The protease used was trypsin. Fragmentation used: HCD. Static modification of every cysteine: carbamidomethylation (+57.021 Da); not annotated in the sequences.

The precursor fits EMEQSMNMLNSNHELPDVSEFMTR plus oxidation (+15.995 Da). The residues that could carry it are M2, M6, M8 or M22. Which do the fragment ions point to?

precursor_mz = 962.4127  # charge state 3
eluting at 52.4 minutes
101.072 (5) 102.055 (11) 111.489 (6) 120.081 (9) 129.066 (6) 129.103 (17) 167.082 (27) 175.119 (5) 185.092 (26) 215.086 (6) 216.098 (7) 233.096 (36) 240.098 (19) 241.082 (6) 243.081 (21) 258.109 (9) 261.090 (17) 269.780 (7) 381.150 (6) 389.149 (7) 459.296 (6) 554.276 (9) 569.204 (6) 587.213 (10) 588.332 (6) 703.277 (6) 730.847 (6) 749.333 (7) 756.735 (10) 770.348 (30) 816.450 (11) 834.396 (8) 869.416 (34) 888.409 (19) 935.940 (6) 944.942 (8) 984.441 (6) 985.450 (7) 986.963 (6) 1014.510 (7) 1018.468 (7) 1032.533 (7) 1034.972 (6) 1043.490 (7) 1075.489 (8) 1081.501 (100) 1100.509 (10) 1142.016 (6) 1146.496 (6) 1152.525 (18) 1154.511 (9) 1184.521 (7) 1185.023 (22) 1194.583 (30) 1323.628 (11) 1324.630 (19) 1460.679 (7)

What is seen for y17^2 at 1018.468 and y18^2 at 1075.489 fits M8 and does not fit M6. There is a fit between b2 at 261.090, y17^2 at 1018.468 and y18^2 at 1075.489 and M8, and none between b2 at 261.090, y17^2 at 1018.468 and y18^2 at 1075.489 and M2. The evidence from y7 at 869.416, y9 at 1081.501 and y10 at 1194.583 fits M8 and not M22. The modified site is M8, giving EMEQSMNM(ox)LNSNHELPDVSEFMTR.

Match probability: 98%
Interpreted peaks: 175.119 = y1, 554.276 = y4, 770.348 = y6, 869.416 = y7, 984.441 = y8, 1081.501 = y9, 1194.583 = y10, 1323.628 = y11, 1460.679 = y12, 730.847 = y12^2, 888.409 = y15^2, 944.942 = y16^2, 1018.468 = y17^2, 1075.489 = y18^2, 1184.521 = y20^2, 261.090 = b2, 935.940 = y16-H2O^2, 1043.490 = y18-CH4SO^2, 1152.525 = y20-CH4SO^2, 243.081 = b2-H2O, 587.213 = b5-H2O, 102.055 = a1, 233.096 = a2, 216.098 = internal QS, 240.098 = internal EQ-H2O, 258.109 = internal EQ, 381.150 = internal NHE, 389.149 = internal MEQ, 101.072 = imm Q, 120.081 = imm F, 985.450 = y8 iso1